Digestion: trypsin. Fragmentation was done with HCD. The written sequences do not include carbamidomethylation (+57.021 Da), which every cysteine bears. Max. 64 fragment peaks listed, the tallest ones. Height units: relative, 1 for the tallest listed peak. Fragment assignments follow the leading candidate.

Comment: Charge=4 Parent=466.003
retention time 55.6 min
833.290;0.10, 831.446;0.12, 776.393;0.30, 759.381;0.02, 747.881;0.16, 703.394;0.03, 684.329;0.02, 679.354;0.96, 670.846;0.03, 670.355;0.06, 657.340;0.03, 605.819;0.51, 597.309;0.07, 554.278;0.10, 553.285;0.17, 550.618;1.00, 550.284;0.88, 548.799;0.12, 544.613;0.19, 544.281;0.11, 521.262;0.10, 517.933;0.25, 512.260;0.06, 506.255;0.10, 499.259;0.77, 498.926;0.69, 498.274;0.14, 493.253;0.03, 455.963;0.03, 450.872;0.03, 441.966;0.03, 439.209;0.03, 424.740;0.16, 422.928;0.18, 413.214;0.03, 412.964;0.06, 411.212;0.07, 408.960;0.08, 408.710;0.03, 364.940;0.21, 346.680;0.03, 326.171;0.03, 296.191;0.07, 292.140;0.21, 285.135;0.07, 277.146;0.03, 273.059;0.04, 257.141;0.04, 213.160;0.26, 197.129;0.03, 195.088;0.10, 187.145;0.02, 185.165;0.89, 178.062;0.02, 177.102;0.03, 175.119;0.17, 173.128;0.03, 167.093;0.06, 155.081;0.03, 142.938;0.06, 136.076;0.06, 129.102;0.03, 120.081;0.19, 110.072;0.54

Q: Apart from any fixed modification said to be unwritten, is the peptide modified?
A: Negative.

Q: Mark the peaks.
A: 175.119: y1 +R; 296.191: y4++ +RLF; 424.740: y7++ +GAE; 498.274: y8++ +F; 548.799: y9++ +T; 605.819: y10++ +N; 679.354: y11++ +F; 747.881: y12++ +H; 498.926: y12+++; 776.393: y13++ +G; 517.933: y13+++; 550.284: y14+++ +P; 412.964: y14++++; 213.160: b2 +VL; 703.394: y5-NH3; 831.446: y7-NH3; 597.309: y10-NH3++; 670.355: y11-H2O++; 670.846: y11-NH3++; 185.165: a2; 155.081: internal PG; 167.093: internal GH-CO; 195.088: internal GH; 257.141: internal HF-CO; 285.135: internal HF; 292.140: internal PGH; 439.209: internal PGHF; 110.072: immonium H; 120.081: immonium F; 413.214: y14++++ iso1; 499.259: y12+++ iso1; 550.618: y14+++ iso1

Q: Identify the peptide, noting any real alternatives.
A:
1) VLPGHFNTFGAERLFR 99%